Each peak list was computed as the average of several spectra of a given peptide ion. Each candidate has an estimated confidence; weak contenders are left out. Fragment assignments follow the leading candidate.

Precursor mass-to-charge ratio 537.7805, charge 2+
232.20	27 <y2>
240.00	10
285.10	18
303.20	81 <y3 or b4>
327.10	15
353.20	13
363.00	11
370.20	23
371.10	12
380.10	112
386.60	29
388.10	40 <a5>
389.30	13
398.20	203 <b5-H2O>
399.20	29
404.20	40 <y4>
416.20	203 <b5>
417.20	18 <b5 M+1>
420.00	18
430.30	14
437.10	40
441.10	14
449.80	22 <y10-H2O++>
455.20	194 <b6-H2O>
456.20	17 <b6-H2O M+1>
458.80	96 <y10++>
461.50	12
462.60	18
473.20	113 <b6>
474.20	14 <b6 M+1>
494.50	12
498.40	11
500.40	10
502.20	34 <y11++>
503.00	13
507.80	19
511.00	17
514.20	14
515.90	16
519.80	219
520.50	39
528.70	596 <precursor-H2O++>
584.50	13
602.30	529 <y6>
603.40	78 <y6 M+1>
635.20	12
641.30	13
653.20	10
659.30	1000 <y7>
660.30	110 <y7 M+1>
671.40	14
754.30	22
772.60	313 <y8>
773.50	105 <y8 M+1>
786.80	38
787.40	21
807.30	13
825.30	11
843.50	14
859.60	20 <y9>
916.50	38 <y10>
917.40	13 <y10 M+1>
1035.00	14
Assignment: ASGSLGPTTAGR
How sure: confident
PTMs: none | Molecular formula: C43H75N15O17 | Monoisotopic mass: 1073.5465 Da | Bond coverage: 8 of 11 | Protein: Fumarate hydratase class I, aerobic (fumA, P0AC33) | Species: Escherichia coli

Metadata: Sampled organism(s): Escherichia coli. The peptide ions were fragmented by CID. Fragment m/z values are accurate only to about 0.5.